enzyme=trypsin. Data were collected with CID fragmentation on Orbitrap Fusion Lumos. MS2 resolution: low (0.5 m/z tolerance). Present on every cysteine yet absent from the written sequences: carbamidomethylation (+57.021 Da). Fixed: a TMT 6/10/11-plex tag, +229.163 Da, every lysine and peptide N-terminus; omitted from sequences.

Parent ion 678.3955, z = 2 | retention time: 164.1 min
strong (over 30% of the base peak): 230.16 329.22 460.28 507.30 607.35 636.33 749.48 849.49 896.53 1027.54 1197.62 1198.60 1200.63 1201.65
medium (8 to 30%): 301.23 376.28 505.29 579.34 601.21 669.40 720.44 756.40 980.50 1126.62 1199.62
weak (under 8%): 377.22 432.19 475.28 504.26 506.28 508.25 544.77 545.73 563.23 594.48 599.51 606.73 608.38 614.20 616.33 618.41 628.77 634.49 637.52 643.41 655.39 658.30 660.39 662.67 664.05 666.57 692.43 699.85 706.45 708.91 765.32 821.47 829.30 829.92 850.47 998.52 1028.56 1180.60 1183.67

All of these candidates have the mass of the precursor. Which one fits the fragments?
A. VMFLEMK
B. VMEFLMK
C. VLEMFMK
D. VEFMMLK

Answer: A (VMFLEMK).

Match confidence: 99%
Interpreted peaks:
- a1, 301.23
- b1, 329.22
- y1, 376.28
- y1 13C, 377.22
- a2, 432.19
- b2, 460.28
- y6-H2O(2+), 505.29
- y2, 507.30
- y2 13C, 508.25
- a3, 579.34
- b3, 607.35
- b3 13C, 608.38
- y3-H2O, 618.41
- y3, 636.33
- y3 13C, 637.52
- parent-H2O(2+), 669.40
- a4, 692.43
- b4, 720.44
- y4, 749.48
- a5, 821.47
- b5, 849.49
- b5 13C, 850.47
- y5, 896.53
- b6, 980.50
- y6, 1027.54
- y6 13C, 1028.56